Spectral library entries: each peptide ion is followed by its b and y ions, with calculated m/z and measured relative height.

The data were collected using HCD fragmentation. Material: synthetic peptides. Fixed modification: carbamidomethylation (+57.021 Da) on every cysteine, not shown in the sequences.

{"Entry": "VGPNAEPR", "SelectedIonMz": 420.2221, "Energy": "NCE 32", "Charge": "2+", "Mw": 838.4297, "masses": [157.097, 175.119, 272.172, 293.651, 342.177, 370.688, 401.214, 472.251, 568.273, 586.294, 683.347, 740.369], "heights": [9.0, 12.0, 62.0, 2.0, 92.0, 17.0, 23.0, 64.0, 4.0, 100.0, 23.0, 39.0], "annotation": ["b2", "y1", "y2", "y5++", "y6++", "y7++", "y3", "y4", "b6", "y5", "y6", "y7"]}

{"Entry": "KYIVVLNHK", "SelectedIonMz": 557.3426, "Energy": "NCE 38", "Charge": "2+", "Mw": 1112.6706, "masses": [147.113, 284.172, 292.166, 398.215, 511.299, 610.367, 709.436, 822.520, 985.583], "heights": [68.2, 100.0, 40.9, 50.0, 45.4, 63.7, 54.6, 59.1, 22.7], "annotation": ["y1", "y2", "b2", "y3", "y4", "y5", "y6", "y7", "y8"]}

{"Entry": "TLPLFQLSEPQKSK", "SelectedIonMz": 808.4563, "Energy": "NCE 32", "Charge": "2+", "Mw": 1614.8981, "masses": [147.113, 215.139, 234.145, 312.192, 362.240, 425.276, 522.788, 572.344, 587.351, 596.322, 652.864, 700.403, 701.390, 716.394, 757.932, 803.426, 916.510, 1044.568, 1191.637, 1304.721, 1401.774], "heights": [7.0, 13.0, 10.0, 7.0, 7.0, 2.0, 2.0, 1.0, 42.0, 16.0, 6.0, 2.0, 100.0, 8.0, 2.0, 34.0, 28.0, 16.0, 30.0, 6.0, 19.0], "annotation": ["y1", "b2", "y2", "b3", "y3", "b4", "y9++", "b5", "y5", "y10++", "y11++", "b6", "y12++", "y6", "y13++", "y7", "y8", "y9", "y10", "y11", "y12"]}

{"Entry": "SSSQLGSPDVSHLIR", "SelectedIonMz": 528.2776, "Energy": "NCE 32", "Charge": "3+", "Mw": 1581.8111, "masses": [175.071, 175.119, 269.677, 288.203, 313.193, 362.727, 390.162, 401.287, 420.240, 468.767, 512.283, 538.346, 540.793, 597.336, 625.378, 704.881, 724.446, 839.473, 936.526, 1023.558, 1080.580, 1193.664], "heights": [17.0, 8.0, 3.0, 6.0, 3.0, 7.0, 6.0, 7.0, 3.0, 100.0, 17.0, 9.0, 29.0, 16.0, 22.0, 1.0, 10.0, 8.0, 16.0, 2.0, 6.0, 2.0], "annotation": ["b2", "y1", "y4++", "y2", "y5++", "y6++", "b4", "y3", "y7++", "y8++", "y9++", "y4", "y10++", "y11++", "y5", "y13++", "y6", "y7", "y8", "y9", "y10", "y11"]}